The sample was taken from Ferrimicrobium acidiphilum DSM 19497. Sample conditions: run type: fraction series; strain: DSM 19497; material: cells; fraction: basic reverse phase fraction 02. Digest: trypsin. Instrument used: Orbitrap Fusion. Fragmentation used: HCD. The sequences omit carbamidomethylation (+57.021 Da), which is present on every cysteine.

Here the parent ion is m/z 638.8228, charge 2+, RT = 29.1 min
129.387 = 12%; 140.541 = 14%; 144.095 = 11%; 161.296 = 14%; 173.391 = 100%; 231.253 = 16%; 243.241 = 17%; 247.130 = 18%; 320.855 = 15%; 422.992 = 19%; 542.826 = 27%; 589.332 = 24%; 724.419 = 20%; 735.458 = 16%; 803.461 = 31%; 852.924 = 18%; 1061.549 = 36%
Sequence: NTEETLEVVSR - very likely
Elemental formula: C52H89N15O22; Calculated monoisotopic mass: 1275.6307 Da; Matched intensity: 22%; Cleavage: one end was not made by the enzyme
Peak identities: 589.332 (y5), 803.461 (y7), 1061.549 (y9)